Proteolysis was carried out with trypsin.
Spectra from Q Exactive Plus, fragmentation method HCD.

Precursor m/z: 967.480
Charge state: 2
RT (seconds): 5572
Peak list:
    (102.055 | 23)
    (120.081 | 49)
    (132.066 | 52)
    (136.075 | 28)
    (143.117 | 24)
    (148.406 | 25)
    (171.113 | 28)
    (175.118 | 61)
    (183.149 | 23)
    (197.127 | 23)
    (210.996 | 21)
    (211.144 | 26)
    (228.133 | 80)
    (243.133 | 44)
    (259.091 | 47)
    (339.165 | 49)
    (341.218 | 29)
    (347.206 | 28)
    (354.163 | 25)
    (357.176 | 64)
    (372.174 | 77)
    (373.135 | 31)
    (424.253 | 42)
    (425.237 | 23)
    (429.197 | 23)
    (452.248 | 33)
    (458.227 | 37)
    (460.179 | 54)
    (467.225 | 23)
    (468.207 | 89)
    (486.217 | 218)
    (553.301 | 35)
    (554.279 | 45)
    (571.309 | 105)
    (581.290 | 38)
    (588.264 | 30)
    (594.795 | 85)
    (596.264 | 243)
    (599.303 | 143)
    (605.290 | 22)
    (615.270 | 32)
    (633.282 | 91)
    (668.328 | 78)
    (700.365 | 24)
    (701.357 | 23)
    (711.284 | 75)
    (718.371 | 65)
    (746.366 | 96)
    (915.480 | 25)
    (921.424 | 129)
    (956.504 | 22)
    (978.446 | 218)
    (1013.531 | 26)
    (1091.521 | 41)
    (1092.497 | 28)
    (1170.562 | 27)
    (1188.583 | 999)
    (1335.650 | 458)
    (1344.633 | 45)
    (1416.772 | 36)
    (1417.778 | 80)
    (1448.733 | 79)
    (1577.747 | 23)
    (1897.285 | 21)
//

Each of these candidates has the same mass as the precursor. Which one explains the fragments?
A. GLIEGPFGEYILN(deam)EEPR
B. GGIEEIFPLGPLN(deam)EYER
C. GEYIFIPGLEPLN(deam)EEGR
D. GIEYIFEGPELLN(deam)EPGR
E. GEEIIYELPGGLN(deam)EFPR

Final answer: B, GGIEEIFPLGPLN(deam)EYER.

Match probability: 0.99
Labelled peaks:
- 175.118: y1
- 467.225: y3
- 596.264: y4
- 711.284: y5
- 921.424: y7
- 978.446: y8
- 1091.521: y9
- 1188.583: y10
- 594.795: y10²⁺
- 1335.650: y11
- 668.328: y11²⁺
- 1448.733: y12
- 228.133: b3
- 357.176: b4
- 486.217: b5
- 599.303: b6
- 746.366: b7
- 956.504: b9
- 1013.531: b10
- 1170.562: y10-H2O
- 339.165: b4-H2O
- 468.207: b5-H2O
- 581.290: b6-H2O
- 571.309: a6
- 718.371: a7
- 143.117: internal-GI-CO
- 171.113: internal-GI
- 183.149: internal-PL-CO
- 211.144: internal-PL
- 243.133: internal-IE
- 259.091: internal-EE
- 354.163: internal-IEE-H2O
- 372.174: internal-IEE
- 429.197: internal-GIEE
- 102.055: imm. E
- 120.081: imm. F
- 136.075: imm. Y